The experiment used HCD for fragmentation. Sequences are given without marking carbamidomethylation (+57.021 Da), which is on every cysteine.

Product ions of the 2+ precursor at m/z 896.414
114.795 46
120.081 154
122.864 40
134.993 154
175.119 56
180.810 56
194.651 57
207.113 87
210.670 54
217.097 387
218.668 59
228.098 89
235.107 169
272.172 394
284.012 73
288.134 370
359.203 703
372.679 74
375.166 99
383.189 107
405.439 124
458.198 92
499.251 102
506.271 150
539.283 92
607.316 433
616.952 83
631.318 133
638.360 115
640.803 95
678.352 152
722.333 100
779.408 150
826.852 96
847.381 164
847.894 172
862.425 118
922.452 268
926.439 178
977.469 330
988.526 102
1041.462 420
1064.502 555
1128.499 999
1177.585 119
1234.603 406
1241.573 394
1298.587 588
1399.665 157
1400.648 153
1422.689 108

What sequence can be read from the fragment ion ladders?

Precursor m/z 896.414, charge 2+, neutral mass 1790.813 Da.

y ladder, starting at 19.018 for water plus a proton, read from the C-terminus:
y1 175.119: +156.101 = R
y2 272.172: +97.053 = P
y3 359.203: +87.031 = S
y4 506.271: +147.068 = F
y5 607.316: +101.045 = T
y6 678.352: +71.036 = A
y7 779.408: +101.056 = T
y8 926.439: +147.031 = M(+15.99)
y9 1041.462: +115.023 = D
y10 1128.499: +87.037 = S
y11 1241.573: +113.074 = L/I
y12 1298.587: +57.014 = G
How far from the last y ion to MH+? 493.23 = residues not identified by this step

Together the steps give {493.23}GLSDM[Oxidation]TATFSPR, with each open stretch written as its mass. Any L could be I.

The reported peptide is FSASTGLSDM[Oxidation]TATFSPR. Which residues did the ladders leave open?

493.23 Da is FSAST, whose residues add up to 493.217.
The whole peptide comes to 1790.815 Da, against 1790.813 measured.

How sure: very high
Peak labels:
120.081	imm(F)
175.119	y1+
207.113	a2+
217.097	b2-H2O+
235.107	b2+
272.172	y2+
288.134	b3-H2O+
359.203	y3+
375.166	b4-H2O+
506.271	y4+
607.316	y5+
640.803	y12-H2O++
678.352	y6+
779.408	y7+
926.439	y8+
977.469	y9-CH4SO+
1041.462	y9+
1064.502	y10-CH4SO+
1128.499	y10+
1177.585	y11-CH4SO+
1234.603	y12-CH4SO+
1241.573	y11+
1298.587	y12+
1399.665	y13+
1422.689	y14-CH4SO+